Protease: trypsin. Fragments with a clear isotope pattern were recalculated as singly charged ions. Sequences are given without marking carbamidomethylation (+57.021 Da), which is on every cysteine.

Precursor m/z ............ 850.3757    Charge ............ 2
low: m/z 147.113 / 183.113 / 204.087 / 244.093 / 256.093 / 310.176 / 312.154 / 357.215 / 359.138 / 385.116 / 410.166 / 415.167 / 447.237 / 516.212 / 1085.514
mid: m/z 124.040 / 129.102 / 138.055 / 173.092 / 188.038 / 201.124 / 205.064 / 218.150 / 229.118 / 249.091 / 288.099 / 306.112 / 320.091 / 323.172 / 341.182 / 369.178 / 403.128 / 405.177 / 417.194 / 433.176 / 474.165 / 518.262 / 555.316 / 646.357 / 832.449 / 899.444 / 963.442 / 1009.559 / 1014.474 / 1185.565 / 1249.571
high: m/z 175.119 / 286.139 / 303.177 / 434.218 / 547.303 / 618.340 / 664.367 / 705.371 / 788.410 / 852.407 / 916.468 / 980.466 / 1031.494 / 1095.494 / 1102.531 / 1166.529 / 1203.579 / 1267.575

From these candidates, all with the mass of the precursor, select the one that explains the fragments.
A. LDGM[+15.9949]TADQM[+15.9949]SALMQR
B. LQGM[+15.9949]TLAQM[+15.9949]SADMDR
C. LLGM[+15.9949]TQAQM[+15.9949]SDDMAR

Result: A, LDGM[+15.9949]TADQM[+15.9949]SALMQR. Matched fragment ions of the b and y series: 14 for A, 1 for B and 1 for C.

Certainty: 0.99
Assigned peaks: 175.119 [y1]; 303.177 [y2]; 434.218 [y3]; 547.303 [y4]; 618.340 [y5]; 705.371 [y6]; 852.407 [y7]; 980.466 [y8]; 1095.494 [y9]; 1166.529 [y10]; 1267.575 [y11]; 229.118 [b2]; 286.139 [b3]; 433.176 [b4]; 417.194 [y3-NH3]; 788.410 [y7-CH4SO]; 916.468 [y8-CH4SO]; 963.442 [y8-NH3]; 1031.494 [y9-CH4SO]; 1102.531 [y10-CH4SO]; 1203.579 [y11-CH4SO]; 1249.571 [y11-H2O]; 369.178 [b4-CH4SO]; 415.167 [b4-H2O]; 516.212 [b5-H2O]; 201.124 [a2]; 173.092 [internal TA]; 205.064 [internal GM[+15.9949]]; 244.093 [internal DQ]; 249.091 [internal M[+15.9949]T]; 288.099 [internal GM[+15.9949]T-H2O]; 306.112 [internal GM[+15.9949]T]; 320.091 [internal DGM[+15.9949]]